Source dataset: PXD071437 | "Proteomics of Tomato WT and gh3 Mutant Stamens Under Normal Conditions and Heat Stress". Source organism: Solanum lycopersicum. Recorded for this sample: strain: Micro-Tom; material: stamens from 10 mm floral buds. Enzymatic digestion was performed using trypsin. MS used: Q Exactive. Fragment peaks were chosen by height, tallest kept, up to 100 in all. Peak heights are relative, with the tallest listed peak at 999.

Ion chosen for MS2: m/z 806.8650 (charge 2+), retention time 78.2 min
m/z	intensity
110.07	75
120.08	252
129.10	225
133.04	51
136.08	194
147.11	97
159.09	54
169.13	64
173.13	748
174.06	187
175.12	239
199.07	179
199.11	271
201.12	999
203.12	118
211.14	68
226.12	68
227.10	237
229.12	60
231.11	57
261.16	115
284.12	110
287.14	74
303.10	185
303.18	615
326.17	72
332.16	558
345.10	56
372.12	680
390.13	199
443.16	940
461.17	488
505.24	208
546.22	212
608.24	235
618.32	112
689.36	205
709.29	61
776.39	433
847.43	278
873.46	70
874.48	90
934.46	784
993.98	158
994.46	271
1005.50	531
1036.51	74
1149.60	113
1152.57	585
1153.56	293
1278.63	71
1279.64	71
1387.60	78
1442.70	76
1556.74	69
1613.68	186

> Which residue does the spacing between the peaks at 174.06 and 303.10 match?
The observed gap, 129.04, agrees with the residue mass of glutamate (E), 129.04.

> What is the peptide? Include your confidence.
[+42.0106]-MESAFASASAISDQR
Assignment confidence: 0.99
Next best: none

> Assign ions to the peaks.
mz,ion
175.12,y1
303.18,y2
505.24,y4
618.32,y5
689.36,y6
776.39,y7
847.43,y8
934.46,y9
1005.50,y10
1152.57,y11
174.06,b1
303.10,b2
390.13,b3
461.17,b4
608.24,b5
372.12,b3-H2O
443.16,b4-H2O
173.13,IS-CO internal
201.12,IS internal
120.08,imm F

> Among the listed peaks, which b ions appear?
b1, b2, b3, b4 and b5.

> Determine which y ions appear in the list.
y1, y2, y4, y5, y6, y7, y8, y9, y10 and y11.

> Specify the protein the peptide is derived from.
COP9 signalosome complex subunit 4 (CSN4, A0A3Q7GB17), residues 1 to 15.